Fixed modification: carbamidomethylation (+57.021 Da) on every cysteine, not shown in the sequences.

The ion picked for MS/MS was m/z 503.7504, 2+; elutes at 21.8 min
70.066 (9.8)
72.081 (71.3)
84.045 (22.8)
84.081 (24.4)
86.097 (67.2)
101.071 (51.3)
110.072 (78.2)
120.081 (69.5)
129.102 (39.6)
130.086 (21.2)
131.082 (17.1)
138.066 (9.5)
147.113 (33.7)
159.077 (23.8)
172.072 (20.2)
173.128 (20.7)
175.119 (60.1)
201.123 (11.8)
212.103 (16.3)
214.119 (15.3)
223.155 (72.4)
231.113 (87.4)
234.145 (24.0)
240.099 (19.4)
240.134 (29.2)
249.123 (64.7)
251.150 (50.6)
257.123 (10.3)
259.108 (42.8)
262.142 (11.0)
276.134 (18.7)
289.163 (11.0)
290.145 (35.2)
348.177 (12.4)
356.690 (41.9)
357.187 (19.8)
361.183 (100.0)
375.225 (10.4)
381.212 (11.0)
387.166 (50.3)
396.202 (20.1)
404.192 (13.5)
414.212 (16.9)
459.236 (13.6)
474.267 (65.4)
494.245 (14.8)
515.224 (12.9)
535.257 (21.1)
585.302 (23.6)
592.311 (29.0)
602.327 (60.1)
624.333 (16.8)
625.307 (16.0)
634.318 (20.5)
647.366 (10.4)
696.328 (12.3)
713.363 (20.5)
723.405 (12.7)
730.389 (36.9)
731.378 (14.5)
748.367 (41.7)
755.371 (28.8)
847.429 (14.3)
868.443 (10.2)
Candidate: EFQQLADR
P(correct): 99%
Error: -1.7 ppm | Share of listed intensity explained: 44% | Residues whose order the peaks leave open: E1-F2
Identified fragments: y3 361.183, Imm-F 120.081, Imm-L/I 86.097, y4 474.267, a2 249.123, y1 175.119, y5 602.327, Imm-Q 101.071, b3-H2O 387.166, b2-H2O 259.108, y6-H2O^2 356.690, y6 730.389, y2 290.145, y5-NH3 585.302, Imm-E-H2O 84.045, y6-NH3 713.363, y6-NH3^2 357.187, int(FQQ) 404.192, b4-H2O 515.224

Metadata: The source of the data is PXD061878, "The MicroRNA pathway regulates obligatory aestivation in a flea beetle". Biological source: Psylliodes chrysocephalus. Recorded for this sample: material: whole body, adult females (pool of 4). The sample was digested using trypsin. Note that the data were acquired on Q Exactive with HCD fragmentation.